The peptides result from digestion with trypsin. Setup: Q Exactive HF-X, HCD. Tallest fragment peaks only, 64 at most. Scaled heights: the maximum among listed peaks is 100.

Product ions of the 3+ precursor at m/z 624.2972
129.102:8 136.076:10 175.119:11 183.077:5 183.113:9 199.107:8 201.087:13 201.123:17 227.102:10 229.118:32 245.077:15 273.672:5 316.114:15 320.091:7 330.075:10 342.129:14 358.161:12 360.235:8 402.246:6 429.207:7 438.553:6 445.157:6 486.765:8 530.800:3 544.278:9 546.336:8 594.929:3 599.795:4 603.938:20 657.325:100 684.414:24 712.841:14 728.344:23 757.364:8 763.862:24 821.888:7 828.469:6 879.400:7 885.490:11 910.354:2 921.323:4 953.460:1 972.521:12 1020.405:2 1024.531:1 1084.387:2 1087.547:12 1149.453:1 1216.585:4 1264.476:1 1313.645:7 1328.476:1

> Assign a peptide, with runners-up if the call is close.
LDEAEPEDSGGSPGKVQR (0.99)

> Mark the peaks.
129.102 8 unknown
136.076 10 unknown
175.119 11 y1
183.077 5 internal EA-H2O
183.113 9 unknown
199.107 8 internal EP-CO
201.087 13 internal EA
201.123 17 a2
227.102 10 internal EP
229.118 32 b2
245.077 15 internal DE
273.672 5 unknown
316.114 15 internal DEA
320.091 7 unknown
330.075 10 unknown
342.129 14 internal PED
358.161 12 b3
360.235 8 unknown
402.246 6 y3
429.207 7 unknown
438.553 6 unknown
445.157 6 internal DEAE
486.765 8 y10++
530.800 3 unknown
544.278 9 y11++
546.336 8 unknown
594.929 3 unknown
599.795 4 y12-H2O++
603.938 20 unknown
657.325 100 y13++
684.414 24 y6
712.841 14 y14-H2O++
728.344 23 unknown
757.364 8 y15++
763.862 24 unknown
821.888 7 y16++
828.469 6 y8
879.400 7 y17++
885.490 11 y9
910.354 2 unknown
921.323 4 unknown
953.460 1 unknown
972.521 12 y10
1020.405 2 unknown
1024.531 1 unknown
1084.387 2 unknown
1087.547 12 y11
1149.453 1 unknown
1216.585 4 y12
1264.476 1 unknown
1313.645 7 y13
1328.476 1 unknown

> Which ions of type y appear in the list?
y1, y3, y6, y8, y9, y10, y11, y12, y13, y15, y16 and y17.

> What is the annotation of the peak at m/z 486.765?
The ion y10++ gives the peak at m/z 486.765; it corresponds to the last 10 residues (SGGSPGKVQR), charge 2+.

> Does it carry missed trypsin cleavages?
1 in total, after K15.